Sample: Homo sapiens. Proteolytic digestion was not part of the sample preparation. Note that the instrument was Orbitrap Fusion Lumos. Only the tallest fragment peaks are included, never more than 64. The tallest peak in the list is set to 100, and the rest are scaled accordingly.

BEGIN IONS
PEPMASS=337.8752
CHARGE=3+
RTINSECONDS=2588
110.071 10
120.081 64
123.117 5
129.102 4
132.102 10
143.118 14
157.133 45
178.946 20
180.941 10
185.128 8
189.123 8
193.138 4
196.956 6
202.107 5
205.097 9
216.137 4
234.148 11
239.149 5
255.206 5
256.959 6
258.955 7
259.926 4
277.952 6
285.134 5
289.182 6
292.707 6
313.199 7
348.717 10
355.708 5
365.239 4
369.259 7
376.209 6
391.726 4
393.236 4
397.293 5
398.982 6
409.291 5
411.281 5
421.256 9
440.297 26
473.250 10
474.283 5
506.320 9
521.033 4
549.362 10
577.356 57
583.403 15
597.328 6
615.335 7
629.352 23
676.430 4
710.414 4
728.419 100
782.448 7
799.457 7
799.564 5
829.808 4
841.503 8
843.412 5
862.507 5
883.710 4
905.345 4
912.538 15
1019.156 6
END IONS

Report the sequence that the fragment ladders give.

The precursor appears at m/z 337.8752 with charge 3+; its neutral mass is 1010.604 Da.

The y ions, taken from the C-terminus, build up from water plus a proton (19.018):
y1 132.102: +113.084 = L/I
y2 189.123: +57.021 = G
y4 473.250: +284.127 = a gap that may be F + H (this step gives no order)
y5 629.352: +156.102 = R
y6 728.419: +99.067 = V
y7 841.503: +113.084 = L/I
y8 912.538: +71.035 = A
End of the y ladder to MH+: 99.07 = V

Together the steps give VALVR(284.127 Da)GL, with each open stretch written as its mass. Leu and Ile weigh the same, so both are written L.

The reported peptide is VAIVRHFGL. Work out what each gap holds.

HF weighs 284.127, for the gap of 284.127.
Calculated mass 1010.603 Da; observed 1010.604 Da.

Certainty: 99%
Annotation: immonium H = 110.071 | immonium F = 120.081 | y1+ = 132.102 | a2+ = 143.118 | y2+ = 189.123 | int. IVR = 369.259 | int. VRH = 393.236 | y7++ = 421.256 | int. AIVR = 440.297 | y4+ = 473.250 | int. IVRH = 506.320 | y5+ = 629.352 | b6+ = 676.430 | y6+ = 728.419 | y7+ = 841.503 | b8-H2O+ = 862.507 | y8+ = 912.538